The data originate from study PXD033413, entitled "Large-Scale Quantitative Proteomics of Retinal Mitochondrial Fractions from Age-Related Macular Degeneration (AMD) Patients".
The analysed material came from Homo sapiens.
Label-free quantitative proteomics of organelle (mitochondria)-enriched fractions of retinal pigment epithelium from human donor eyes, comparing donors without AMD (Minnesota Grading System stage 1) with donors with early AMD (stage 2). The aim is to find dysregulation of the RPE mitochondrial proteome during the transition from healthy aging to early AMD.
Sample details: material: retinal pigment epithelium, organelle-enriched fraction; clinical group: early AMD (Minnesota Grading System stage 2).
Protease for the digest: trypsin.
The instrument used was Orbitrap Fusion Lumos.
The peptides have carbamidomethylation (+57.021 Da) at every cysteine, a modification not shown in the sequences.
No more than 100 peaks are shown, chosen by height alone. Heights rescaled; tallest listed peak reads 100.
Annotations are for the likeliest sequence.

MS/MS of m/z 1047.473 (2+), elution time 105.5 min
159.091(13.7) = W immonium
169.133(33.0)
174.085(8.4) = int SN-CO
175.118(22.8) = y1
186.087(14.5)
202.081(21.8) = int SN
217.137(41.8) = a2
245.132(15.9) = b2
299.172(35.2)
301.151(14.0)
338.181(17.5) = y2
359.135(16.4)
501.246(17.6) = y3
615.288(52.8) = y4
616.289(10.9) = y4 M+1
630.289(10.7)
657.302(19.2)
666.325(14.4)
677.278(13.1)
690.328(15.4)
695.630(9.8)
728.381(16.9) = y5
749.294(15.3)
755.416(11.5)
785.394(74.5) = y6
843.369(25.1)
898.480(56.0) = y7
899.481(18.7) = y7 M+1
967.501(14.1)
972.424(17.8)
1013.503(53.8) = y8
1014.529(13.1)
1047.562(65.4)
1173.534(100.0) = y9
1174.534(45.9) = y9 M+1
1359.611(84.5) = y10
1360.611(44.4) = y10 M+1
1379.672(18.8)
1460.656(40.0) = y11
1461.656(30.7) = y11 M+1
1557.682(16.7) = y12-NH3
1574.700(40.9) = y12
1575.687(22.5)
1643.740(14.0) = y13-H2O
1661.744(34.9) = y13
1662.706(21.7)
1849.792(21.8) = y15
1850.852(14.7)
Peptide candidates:
1) LMSTSNTWCDLGINYYR (prob. 99%)
Modified residues: only the fixed ones; Calculated monoisotopic mass: 2092.9346 Da; Matched intensity: 68%; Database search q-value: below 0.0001; Source protein: Superkiller complex protein 3 (SKIC3, Q6PGP7); Protein's organism: Homo sapiens; Order taken from the database: L1-M2, S3-T4